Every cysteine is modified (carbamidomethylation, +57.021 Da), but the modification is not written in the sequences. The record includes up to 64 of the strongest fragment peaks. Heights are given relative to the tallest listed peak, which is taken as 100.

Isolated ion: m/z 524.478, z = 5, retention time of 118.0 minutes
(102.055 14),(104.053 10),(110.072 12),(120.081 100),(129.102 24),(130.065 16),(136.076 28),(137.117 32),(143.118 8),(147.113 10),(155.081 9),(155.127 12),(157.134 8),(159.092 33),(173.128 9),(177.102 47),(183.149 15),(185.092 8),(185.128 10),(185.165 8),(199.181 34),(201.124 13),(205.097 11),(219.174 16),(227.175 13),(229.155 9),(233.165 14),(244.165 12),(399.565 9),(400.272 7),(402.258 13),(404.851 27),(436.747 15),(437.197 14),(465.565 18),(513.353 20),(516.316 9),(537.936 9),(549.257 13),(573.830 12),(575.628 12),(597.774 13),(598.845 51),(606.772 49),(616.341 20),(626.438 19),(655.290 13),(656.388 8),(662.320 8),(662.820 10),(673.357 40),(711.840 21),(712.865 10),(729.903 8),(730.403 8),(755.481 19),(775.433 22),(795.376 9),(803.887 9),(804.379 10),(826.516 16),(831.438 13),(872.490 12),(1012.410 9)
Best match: WREGTKDSHDPLPSWAELLRPK - 0.99
Modifications: none | Molecular formula: C118H180N34O34 | Calculated mass: 2617.3401 Da | Share of listed intensity explained: 37% | Bonds covered: 12 of 21 | Measured neutral mass: 2617.354 Da
Fragment assignments: y10^2 = 598.845, b10^2 = 606.772, W immonium = 159.092, b10^3 = 404.851, y1-H2O = 129.102, b12^2 = 711.840, y4 = 513.353, y5 = 626.438, y6 = 755.481, y7 = 826.516, b11^3 = 437.197, E immonium = 102.055, b9^2 = 549.257, b11^2 = 655.290, b10-H2O^2 = 597.774, H immonium = 110.072, y2 = 244.165, y1 = 147.113, b14-NH3^2 = 795.376, y10^3 = 399.565, b14^2 = 803.887, y3 = 400.272

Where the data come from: organism=Homo sapiens. The sample: material: prostate tissue, FFPE radical prostatectomy; extract: whole cell protein extract, FASP digest; method: super-SILAC spike-in, SAX fractionation, Q Exactive. Proteolysis was carried out with trypsin. The data were collected using HCD fragmentation.